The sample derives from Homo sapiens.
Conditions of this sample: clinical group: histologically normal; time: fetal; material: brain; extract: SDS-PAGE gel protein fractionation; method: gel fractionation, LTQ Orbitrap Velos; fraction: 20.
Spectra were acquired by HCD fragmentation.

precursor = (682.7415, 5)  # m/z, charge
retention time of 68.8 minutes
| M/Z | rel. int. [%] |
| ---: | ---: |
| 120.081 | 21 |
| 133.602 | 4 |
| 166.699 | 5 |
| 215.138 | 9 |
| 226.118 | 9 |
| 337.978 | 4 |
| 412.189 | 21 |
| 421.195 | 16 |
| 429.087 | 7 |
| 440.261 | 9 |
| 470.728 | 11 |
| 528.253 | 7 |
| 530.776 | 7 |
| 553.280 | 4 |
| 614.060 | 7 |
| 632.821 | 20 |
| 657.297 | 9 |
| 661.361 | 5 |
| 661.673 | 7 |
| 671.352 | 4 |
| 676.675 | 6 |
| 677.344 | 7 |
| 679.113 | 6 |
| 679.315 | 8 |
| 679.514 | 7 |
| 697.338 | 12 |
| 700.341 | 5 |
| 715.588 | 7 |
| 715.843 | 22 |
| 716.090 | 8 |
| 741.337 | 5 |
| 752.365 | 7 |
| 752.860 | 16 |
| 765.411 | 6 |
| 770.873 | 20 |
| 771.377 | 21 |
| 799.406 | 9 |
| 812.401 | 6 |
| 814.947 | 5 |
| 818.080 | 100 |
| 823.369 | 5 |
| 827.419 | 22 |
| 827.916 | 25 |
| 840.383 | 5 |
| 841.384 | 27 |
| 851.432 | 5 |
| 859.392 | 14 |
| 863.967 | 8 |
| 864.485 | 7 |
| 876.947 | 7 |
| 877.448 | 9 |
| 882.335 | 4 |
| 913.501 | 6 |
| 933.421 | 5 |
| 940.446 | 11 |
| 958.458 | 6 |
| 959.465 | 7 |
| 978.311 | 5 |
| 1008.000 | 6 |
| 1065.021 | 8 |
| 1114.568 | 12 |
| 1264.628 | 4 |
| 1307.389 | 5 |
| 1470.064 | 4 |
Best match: HYNLETTVPQVNNFVIFEGFFAHQHRPPA (90%)
Chemical formula: C159H225N43O42; Calculated monoisotopic mass: 3408.6792 Da; Error: -2.4 ppm; Explained intensity: 59%; Bond coverage: 11 of 28; From protein: Alpha-tubulin N-acetyltransferase 1 (ATAT1, Q5SQI0); Protein positions: 170-198; Order not fixed by the main ion series: H1-L4, P9-F14, G19-F20, F21-H25, R26-A29
Annotation: 120.081 imm. F, 226.118 int(PQ), 421.195 b7-H2O++, 440.261 y4, 470.728 b8-H2O++, 528.253 b4, 530.776 y9++, 632.821 y11++, 657.297 b5, 697.338 y12++, 700.341 int(PQVNNF), 770.873 y13++, 771.377 y13++ M+1, 818.080 y21+++, 827.419 y14++, 827.916 y14++ M+1, 841.384 b7-H2O, 859.392 b7, 876.947 y15++, 877.448 y15++ M+1, 940.446 b8-H2O, 958.458 b8, 959.465 b8 M+1, 1065.021 b18-NH3++, 1264.628 y11